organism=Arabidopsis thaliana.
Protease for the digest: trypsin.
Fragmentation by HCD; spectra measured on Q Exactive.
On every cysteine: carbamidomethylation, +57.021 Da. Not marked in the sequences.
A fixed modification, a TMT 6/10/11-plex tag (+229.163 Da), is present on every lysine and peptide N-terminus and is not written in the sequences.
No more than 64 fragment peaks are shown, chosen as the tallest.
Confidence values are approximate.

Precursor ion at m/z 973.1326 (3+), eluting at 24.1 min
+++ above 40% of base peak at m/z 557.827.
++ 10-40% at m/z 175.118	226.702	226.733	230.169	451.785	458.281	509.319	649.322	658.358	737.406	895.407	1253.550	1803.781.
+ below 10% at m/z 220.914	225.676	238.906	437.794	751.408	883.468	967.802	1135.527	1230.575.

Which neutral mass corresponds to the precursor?
Using (m/z − 1.00728) × 3, the mass is 2916.376 Da.

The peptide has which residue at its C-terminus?
R (arginine).

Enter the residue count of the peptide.
The peptide is 21 residues long.

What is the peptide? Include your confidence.
IDSKPN(+0.98)SNWYTQEMDSTSQAR 0.95

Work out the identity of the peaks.
175.118  y1
230.169  cleaved tag
451.785  b4(2+)
458.281  b2
557.827  b6(2+)
649.322  y6
658.358  b8(2+)
751.408  b9(2+)
883.468  b11(2+)
895.407  y8
1230.575  y19(2+)
1253.550  y11
1803.781  y15